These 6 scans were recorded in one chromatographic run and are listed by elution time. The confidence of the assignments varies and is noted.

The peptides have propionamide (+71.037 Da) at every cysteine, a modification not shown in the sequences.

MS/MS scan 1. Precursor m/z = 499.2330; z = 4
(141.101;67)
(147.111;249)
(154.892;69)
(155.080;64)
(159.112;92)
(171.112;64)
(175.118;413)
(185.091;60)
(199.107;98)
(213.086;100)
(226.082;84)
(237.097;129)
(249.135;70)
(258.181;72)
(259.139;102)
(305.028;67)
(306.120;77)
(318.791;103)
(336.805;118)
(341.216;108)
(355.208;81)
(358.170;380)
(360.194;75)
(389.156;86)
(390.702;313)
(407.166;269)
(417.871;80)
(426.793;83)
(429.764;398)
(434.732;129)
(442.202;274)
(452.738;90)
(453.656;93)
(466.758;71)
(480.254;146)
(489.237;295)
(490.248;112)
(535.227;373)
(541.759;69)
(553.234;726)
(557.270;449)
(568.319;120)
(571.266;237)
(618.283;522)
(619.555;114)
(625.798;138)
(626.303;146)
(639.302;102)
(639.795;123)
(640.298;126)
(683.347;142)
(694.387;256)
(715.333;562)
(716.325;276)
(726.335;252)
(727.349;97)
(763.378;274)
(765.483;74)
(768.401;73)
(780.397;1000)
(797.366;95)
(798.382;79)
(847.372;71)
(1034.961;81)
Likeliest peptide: RRPESCHGFHPEENAR at M+1
Est. probability: 90%
Annotated peaks:
(141.101;67) [none]
(147.111;249) [none]
(154.892;69) [none]
(155.080;64) [none]
(159.112;92) [none]
(171.112;64) [none]
(175.118;413) [y1]
(185.091;60) [none]
(199.107;98) [none]
(213.086;100) [none]
(226.082;84) [none]
(237.097;129) [none]
(249.135;70) [none]
(258.181;72) [none]
(259.139;102) [none]
(305.028;67) [none]
(306.120;77) [none]
(318.791;103) [none]
(336.805;118) [none]
(341.216;108) [none]
(355.208;81) [none]
(358.170;380) [y6²⁺]
(360.194;75) [y3]
(389.156;86) [none]
(390.702;313) [none]
(407.166;269) [none]
(417.871;80) [none]
(426.793;83) [none]
(429.764;398) [none]
(434.732;129) [none]
(442.202;274) [none]
(452.738;90) [none]
(453.656;93) [none]
(466.758;71) [none]
(480.254;146) [none]
(489.237;295) [y4]
(490.248;112) [none]
(535.227;373) [none]
(541.759;69) [none]
(553.234;726) [none]
(557.270;449) [none]
(568.319;120) [none]
(571.266;237) [b9²⁺]
(618.283;522) [y5]
(619.555;114) [none]
(625.798;138) [none]
(626.303;146) [none]
(639.302;102) [none]
(639.795;123) [b10²⁺]
(640.298;126) [b10²⁺ 13C]
(683.347;142) [none]
(694.387;256) [none]
(715.333;562) [y6]
(716.325;276) [none]
(726.335;252) [none]
(727.349;97) [none]
(763.378;274) [none]
(765.483;74) [none]
(768.401;73) [none]
(780.397;1000) [none]
(797.366;95) [none]
(798.382;79) [none]
(847.372;71) [none]
(1034.961;81) [none]

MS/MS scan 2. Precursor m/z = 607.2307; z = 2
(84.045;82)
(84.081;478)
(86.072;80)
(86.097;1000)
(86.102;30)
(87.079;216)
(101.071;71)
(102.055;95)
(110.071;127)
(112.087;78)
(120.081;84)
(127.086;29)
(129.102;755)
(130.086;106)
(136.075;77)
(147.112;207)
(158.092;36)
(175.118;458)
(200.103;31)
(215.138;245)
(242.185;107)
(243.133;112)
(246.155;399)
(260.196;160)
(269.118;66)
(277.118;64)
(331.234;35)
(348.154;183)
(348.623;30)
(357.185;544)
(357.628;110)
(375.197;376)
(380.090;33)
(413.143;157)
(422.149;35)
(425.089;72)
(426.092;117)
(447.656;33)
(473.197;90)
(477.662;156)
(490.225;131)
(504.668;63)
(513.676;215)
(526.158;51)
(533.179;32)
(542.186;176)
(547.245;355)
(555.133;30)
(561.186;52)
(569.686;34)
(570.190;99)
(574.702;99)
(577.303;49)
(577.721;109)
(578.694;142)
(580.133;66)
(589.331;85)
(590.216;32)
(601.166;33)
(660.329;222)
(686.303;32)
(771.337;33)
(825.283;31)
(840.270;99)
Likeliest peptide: IEEELGDEAR + an iron(III) ion in place of three protons (+52.911 Da) (site open)
Est. probability: 90%
Annotated peaks:
(84.045;82) [immonium E-H2O]
(84.081;478) [none]
(86.072;80) [none]
(86.097;1000) [immonium L/I]
(86.102;30) [none]
(87.079;216) [none]
(101.071;71) [none]
(102.055;95) [immonium E]
(110.071;127) [none]
(112.087;78) [immonium R-NH3]
(120.081;84) [none]
(127.086;29) [none]
(129.102;755) [none]
(130.086;106) [none]
(136.075;77) [none]
(147.112;207) [none]
(158.092;36) [y1-NH3]
(175.118;458) [y1]
(200.103;31) [none]
(215.138;245) [a2]
(242.185;107) [none]
(243.133;112) [b2]
(246.155;399) [y2]
(260.196;160) [none]
(269.118;66) [none]
(277.118;64) [none]
(331.234;35) [none]
(348.154;183) [none]
(348.623;30) [none]
(357.185;544) [y3-H2O]
(357.628;110) [none]
(375.197;376) [y3]
(380.090;33) [none]
(413.143;157) [none]
(422.149;35) [none]
(425.089;72) [b3]
(426.092;117) [none]
(447.656;33) [none]
(473.197;90) [y4-NH3]
(477.662;156) [none]
(490.225;131) [y4]
(504.668;63) [none]
(513.676;215) [none]
(526.158;51) [none]
(533.179;32) [none]
(542.186;176) [none]
(547.245;355) [y5]
(555.133;30) [none]
(561.186;52) [none]
(569.686;34) [none]
(570.190;99) [none]
(574.702;99) [none]
(577.303;49) [none]
(577.721;109) [none]
(578.694;142) [none]
(580.133;66) [none]
(589.331;85) [none]
(590.216;32) [none]
(601.166;33) [none]
(660.329;222) [y6]
(686.303;32) [none]
(771.337;33) [none]
(825.283;31) [none]
(840.270;99) [none]

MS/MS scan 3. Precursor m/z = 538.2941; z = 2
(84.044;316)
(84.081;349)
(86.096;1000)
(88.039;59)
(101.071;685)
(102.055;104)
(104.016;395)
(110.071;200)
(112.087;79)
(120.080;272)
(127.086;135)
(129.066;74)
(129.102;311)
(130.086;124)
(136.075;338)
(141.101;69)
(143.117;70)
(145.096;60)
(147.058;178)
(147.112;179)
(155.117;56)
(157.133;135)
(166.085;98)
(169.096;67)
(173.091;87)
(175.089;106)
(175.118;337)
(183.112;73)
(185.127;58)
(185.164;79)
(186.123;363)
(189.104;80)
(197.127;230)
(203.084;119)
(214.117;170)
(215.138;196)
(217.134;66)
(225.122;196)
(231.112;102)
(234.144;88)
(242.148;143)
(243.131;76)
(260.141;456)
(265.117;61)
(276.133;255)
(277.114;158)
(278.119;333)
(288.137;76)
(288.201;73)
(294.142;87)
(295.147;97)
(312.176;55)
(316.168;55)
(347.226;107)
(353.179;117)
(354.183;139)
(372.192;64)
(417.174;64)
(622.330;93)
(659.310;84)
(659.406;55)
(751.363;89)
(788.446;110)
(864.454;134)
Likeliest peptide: CLEAAAVLSK
Est. probability: 65%
Annotated peaks:
(84.044;316) [immonium E-H2O]
(84.081;349) [immonium K-NH3]
(86.096;1000) [immonium L/I]
(88.039;59) [none]
(101.071;685) [none]
(102.055;104) [immonium E]
(104.016;395) [none]
(110.071;200) [none]
(112.087;79) [none]
(120.080;272) [none]
(127.086;135) [none]
(129.066;74) [none]
(129.102;311) [y1-H2O]
(130.086;124) [y1-NH3]
(136.075;338) [none]
(141.101;69) [none]
(143.117;70) [none]
(145.096;60) [none]
(147.058;178) [a1]
(147.112;179) [y1]
(155.117;56) [none]
(157.133;135) [none]
(166.085;98) [none]
(169.096;67) [none]
(173.091;87) [none]
(175.089;106) [none]
(175.118;337) [none]
(183.112;73) [none]
(185.127;58) [none]
(185.164;79) [none]
(186.123;363) [none]
(189.104;80) [none]
(197.127;230) [none]
(203.084;119) [none]
(214.117;170) [int. AAA]
(215.138;196) [none]
(217.134;66) [none]
(225.122;196) [none]
(231.112;102) [none]
(234.144;88) [y2]
(242.148;143) [int. AAV]
(243.131;76) [none]
(260.141;456) [a2]
(265.117;61) [none]
(276.133;255) [none]
(277.114;158) [none]
(278.119;333) [none]
(288.137;76) [b2]
(288.201;73) [none]
(294.142;87) [none]
(295.147;97) [none]
(312.176;55) [none]
(316.168;55) [none]
(347.226;107) [y3]
(353.179;117) [none]
(354.183;139) [none]
(372.192;64) [none]
(417.174;64) [b3]
(622.330;93) [none]
(659.310;84) [none]
(659.406;55) [y7]
(751.363;89) [none]
(788.446;110) [y8]
(864.454;134) [none]

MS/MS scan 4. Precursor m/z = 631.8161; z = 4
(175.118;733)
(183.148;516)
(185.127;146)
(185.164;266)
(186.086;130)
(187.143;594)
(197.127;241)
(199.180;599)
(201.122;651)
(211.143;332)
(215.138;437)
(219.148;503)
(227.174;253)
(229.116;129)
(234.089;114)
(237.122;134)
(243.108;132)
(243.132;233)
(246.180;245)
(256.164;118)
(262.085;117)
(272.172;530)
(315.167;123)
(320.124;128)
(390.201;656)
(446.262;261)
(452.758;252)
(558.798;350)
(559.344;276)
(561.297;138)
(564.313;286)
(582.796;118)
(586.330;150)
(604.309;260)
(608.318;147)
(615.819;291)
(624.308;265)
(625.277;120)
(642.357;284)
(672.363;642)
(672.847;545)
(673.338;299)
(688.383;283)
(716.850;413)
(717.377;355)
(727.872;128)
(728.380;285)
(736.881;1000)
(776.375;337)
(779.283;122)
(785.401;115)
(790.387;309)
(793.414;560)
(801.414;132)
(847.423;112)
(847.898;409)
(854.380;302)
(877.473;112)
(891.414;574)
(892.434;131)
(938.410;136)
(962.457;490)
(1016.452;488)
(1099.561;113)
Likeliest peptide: SCYSLANQLELNPDFSRPNRK at M+1
Est. probability: 90%
Annotated peaks:
(175.118;733) [none]
(183.148;516) [none]
(185.127;146) [none]
(185.164;266) [none]
(186.086;130) [none]
(187.143;594) [none]
(197.127;241) [none]
(199.180;599) [none]
(201.122;651) [none]
(211.143;332) [none]
(215.138;437) [none]
(219.148;503) [none]
(227.174;253) [none]
(229.116;129) [none]
(234.089;114) [a2]
(237.122;134) [none]
(243.108;132) [none]
(243.132;233) [none]
(246.180;245) [none]
(256.164;118) [none]
(262.085;117) [b2]
(272.172;530) [none]
(315.167;123) [none]
(320.124;128) [none]
(390.201;656) [none]
(446.262;261) [none]
(452.758;252) [y7²⁺]
(558.798;350) [y9²⁺]
(559.344;276) [none]
(561.297;138) [none]
(564.313;286) [none]
(582.796;118) [none]
(586.330;150) [none]
(604.309;260) [none]
(608.318;147) [none]
(615.819;291) [y10²⁺]
(624.308;265) [none]
(625.277;120) [none]
(642.357;284) [none]
(672.363;642) [y11²⁺]
(672.847;545) [none]
(673.338;299) [none]
(688.383;283) [none]
(716.850;413) [none]
(717.377;355) [none]
(727.872;128) [y12-H2O²⁺]
(728.380;285) [y12-H2O²⁺ 13C]
(736.881;1000) [y12²⁺]
(776.375;337) [none]
(779.283;122) [none]
(785.401;115) [none]
(790.387;309) [none]
(793.414;560) [y13²⁺]
(801.414;132) [none]
(847.423;112) [none]
(847.898;409) [none]
(854.380;302) [none]
(877.473;112) [none]
(891.414;574) [none]
(892.434;131) [none]
(938.410;136) [b8]
(962.457;490) [none]
(1016.452;488) [none]
(1099.561;113) [y9-NH3]

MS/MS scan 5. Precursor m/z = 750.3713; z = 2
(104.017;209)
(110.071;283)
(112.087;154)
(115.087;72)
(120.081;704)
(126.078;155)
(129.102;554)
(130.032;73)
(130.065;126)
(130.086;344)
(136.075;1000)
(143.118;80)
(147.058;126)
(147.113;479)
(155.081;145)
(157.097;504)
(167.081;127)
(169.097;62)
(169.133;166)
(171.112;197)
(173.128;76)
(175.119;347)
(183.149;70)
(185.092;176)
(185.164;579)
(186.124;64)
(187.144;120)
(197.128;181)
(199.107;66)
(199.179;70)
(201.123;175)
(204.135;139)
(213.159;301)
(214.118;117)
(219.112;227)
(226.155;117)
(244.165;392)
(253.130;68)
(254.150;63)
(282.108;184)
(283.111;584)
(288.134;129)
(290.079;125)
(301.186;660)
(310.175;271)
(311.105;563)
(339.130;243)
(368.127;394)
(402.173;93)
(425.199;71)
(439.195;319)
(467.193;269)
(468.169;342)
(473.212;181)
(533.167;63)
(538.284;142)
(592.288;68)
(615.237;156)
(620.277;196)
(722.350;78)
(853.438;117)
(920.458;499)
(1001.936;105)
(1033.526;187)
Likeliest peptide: M(ox)YGVLPW(kyn)NAFPGK
Est. probability: 85%
Annotated peaks:
(104.017;209) [none]
(110.071;283) [none]
(112.087;154) [none]
(115.087;72) [none]
(120.081;704) [immonium F]
(126.078;155) [none]
(129.102;554) [y1-H2O]
(130.032;73) [none]
(130.065;126) [none]
(130.086;344) [y1-NH3]
(136.075;1000) [immonium Y]
(143.118;80) [none]
(147.058;126) [none]
(147.113;479) [y1]
(155.081;145) [none]
(157.097;504) [none]
(167.081;127) [none]
(169.097;62) [none]
(169.133;166) [none]
(171.112;197) [none]
(173.128;76) [none]
(175.119;347) [none]
(183.149;70) [none]
(185.092;176) [none]
(185.164;579) [none]
(186.124;64) [y2-H2O]
(187.144;120) [none]
(197.128;181) [none]
(199.107;66) [none]
(199.179;70) [none]
(201.123;175) [none]
(204.135;139) [y2]
(213.159;301) [none]
(214.118;117) [none]
(219.112;227) [none]
(226.155;117) [none]
(244.165;392) [none]
(253.130;68) [none]
(254.150;63) [none]
(282.108;184) [none]
(283.111;584) [a2]
(288.134;129) [none]
(290.079;125) [none]
(301.186;660) [y3]
(310.175;271) [none]
(311.105;563) [b2]
(339.130;243) [none]
(368.127;394) [b3]
(402.173;93) [int. PW(kyn)N]
(425.199;71) [none]
(439.195;319) [none]
(467.193;269) [b4]
(468.169;342) [none]
(473.212;181) [int. PW(kyn)NA]
(533.167;63) [none]
(538.284;142) [none]
(592.288;68) [none]
(615.237;156) [none]
(620.277;196) [int. PW(kyn)NAF]
(722.350;78) [none]
(853.438;117) [none]
(920.458;499) [y8]
(1001.936;105) [none]
(1033.526;187) [none]

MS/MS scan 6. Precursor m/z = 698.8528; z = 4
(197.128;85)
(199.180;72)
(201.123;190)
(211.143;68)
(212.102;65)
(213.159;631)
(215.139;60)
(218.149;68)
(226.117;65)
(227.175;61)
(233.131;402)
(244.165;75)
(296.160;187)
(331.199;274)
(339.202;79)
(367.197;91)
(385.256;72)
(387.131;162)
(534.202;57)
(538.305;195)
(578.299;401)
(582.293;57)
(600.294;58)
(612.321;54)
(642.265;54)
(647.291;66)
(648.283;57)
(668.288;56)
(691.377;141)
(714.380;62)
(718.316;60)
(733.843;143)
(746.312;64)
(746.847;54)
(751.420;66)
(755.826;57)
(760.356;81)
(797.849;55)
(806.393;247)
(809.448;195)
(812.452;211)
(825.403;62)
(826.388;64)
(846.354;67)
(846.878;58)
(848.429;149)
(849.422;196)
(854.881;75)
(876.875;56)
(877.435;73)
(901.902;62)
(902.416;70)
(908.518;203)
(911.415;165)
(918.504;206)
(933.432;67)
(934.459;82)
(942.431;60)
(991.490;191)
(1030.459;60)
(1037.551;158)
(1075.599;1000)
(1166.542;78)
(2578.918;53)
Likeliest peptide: VLEDNKLPGAICSLTCGGADIGTAMAK at M+2
Est. probability: 90%
Annotated peaks:
(197.128;85) [none]
(199.180;72) [none]
(201.123;190) [y2-NH3]
(211.143;68) [none]
(212.102;65) [none]
(213.159;631) [b2]
(215.139;60) [none]
(218.149;68) [y2]
(226.117;65) [int. PGA]
(227.175;61) [none]
(233.131;402) [none]
(244.165;75) [none]
(296.160;187) [none]
(331.199;274) [none]
(339.202;79) [int. LPGA]
(367.197;91) [none]
(385.256;72) [none]
(387.131;162) [none]
(534.202;57) [none]
(538.305;195) [none]
(578.299;401) [y6]
(582.293;57) [none]
(600.294;58) [none]
(612.321;54) [none]
(642.265;54) [none]
(647.291;66) [none]
(648.283;57) [none]
(668.288;56) [none]
(691.377;141) [y7]
(714.380;62) [none]
(718.316;60) [none]
(733.843;143) [y15²⁺]
(746.312;64) [none]
(746.847;54) [none]
(751.420;66) [none]
(755.826;57) [none]
(760.356;81) [none]
(797.849;55) [none]
(806.393;247) [y8]
(809.448;195) [none]
(812.452;211) [b7]
(825.403;62) [none]
(826.388;64) [none]
(846.354;67) [none]
(846.878;58) [none]
(848.429;149) [none]
(849.422;196) [none]
(854.881;75) [none]
(876.875;56) [none]
(877.435;73) [y9]
(901.902;62) [none]
(902.416;70) [none]
(908.518;203) [none]
(911.415;165) [none]
(918.504;206) [none]
(933.432;67) [none]
(934.459;82) [y10]
(942.431;60) [none]
(991.490;191) [y11]
(1030.459;60) [none]
(1037.551;158) [b10]
(1075.599;1000) [none]
(1166.542;78) [none]
(2578.918;53) [none]

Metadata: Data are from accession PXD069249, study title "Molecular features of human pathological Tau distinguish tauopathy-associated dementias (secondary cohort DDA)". The sample originates from Homo sapiens. Pathological Tau was isolated from post-mortem brain tissue of people with different tauopathies to find disease-specific molecular features. This subset compares progressive supranuclear palsy, corticobasal degeneration and Pick's disease in one brain region (Brodmann area 39). The sample: material: brain tissue, Brodmann area 39; extract: sarkosyl-insoluble fraction; clinical group: corticobasal degeneration. Protease for the digest: trypsin. Instrument used: Q Exactive HF. Fragmentation used: HCD.